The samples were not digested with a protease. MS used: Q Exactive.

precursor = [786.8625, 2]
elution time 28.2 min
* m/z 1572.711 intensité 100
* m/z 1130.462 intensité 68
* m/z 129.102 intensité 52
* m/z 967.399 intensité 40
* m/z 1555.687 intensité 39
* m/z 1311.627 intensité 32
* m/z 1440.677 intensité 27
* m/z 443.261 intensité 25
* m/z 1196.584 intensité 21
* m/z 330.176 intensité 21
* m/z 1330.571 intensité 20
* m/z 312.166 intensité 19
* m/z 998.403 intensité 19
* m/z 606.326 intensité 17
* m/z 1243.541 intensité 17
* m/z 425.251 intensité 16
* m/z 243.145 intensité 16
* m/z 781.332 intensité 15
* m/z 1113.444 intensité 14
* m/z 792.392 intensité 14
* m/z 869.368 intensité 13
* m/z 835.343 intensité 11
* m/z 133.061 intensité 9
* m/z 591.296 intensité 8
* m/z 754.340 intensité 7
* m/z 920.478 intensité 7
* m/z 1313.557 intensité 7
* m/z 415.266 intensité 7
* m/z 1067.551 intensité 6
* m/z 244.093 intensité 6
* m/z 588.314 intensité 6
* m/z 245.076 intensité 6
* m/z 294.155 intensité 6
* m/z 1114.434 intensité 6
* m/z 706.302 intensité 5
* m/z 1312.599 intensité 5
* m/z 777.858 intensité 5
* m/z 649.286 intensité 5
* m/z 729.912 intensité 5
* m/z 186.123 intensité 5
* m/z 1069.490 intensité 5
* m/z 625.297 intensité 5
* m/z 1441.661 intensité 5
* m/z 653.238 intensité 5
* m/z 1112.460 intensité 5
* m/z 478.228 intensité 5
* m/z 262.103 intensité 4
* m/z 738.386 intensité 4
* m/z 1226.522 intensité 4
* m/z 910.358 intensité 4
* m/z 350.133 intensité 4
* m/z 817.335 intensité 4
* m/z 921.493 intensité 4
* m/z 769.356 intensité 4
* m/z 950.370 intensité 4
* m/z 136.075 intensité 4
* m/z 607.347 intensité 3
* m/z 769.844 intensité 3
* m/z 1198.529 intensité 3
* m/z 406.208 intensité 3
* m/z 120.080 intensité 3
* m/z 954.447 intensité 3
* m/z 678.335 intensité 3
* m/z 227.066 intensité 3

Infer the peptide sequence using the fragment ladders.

Given a precursor m/z of 786.8625 and a charge of 2+, the neutral mass equals 1571.710 Da.

Reading from the C-terminal end, the y series starts at water plus a proton (19.018):
y1 133.061: +114.043 = N
y2 262.103: +129.042 = E
y ion 653.238: +391.135 = a gap of unknown composition
y ion 781.332: +128.094 = K
y ion 967.399: +186.067 = a gap (could be W, or A + D, or E + G, in either order)
y ion 1130.462: +163.063 = Y
y ion 1243.541: +113.079 = L/I
y ion 1330.571: +87.030 = S
End of the y ladder to MH+: 242.15 = a gap (could be K + N, in either order)

From a start of one proton (1.007), the b ions read from the N-terminal end:
b ion 243.145: +242.138 = a gap (could be E + L/I, or K + N, in either order)
b ion 330.176: +87.031 = S
b ion 443.261: +113.085 = L/I
b ion 606.326: +163.065 = Y
b ion 792.392: +186.066 = a gap (could be W, or A + D, or E + G, in either order)
b ion 920.478: +128.086 = K
b ion 1067.551: +147.073 = F
b ion 1196.584: +129.033 = E
b ion 1311.627: +115.043 = D
b ion 1440.677: +129.050 = E
From the end of the b ladder to the whole peptide (MH+, less water): 114.03 = N

So far the sequence reads [242.138]SLY[186.066]KFEDEN, with masses in place of the unread parts. L = Leu or Ile.

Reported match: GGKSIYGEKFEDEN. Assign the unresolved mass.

- GGK: calculated 242.138, observed 242.138
- GE: calculated 186.064, observed 186.066
Whole peptide: calculated 1571.710 Da, measured 1571.710.

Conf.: very strong
Peaks accounted for:
imm F 120.080
y1 133.061
imm Y 136.075
GK internal 186.123
b3 243.145
y2-18 244.093
y2-17 245.076
y2 262.103
b4-18 312.166
b4 330.176
YGE internal 350.133
a5 415.266
b5-18 425.251
b5 443.261
YGEK internal 478.228
b6-18 588.314
b6 606.326
y5 653.238
p-18^2+ 777.858
y6 781.332
b8 792.392
b9 920.478
y8-17 950.370
y8 967.399
b10 1067.551
y9-18 1112.460
y9-17 1113.444
y9 1130.462
b11 1196.584
y10-17 1226.522
y10 1243.541
b12 1311.627
y11-17 1313.557
y11 1330.571
b13 1440.677
y12-17 1441.661
p 1572.711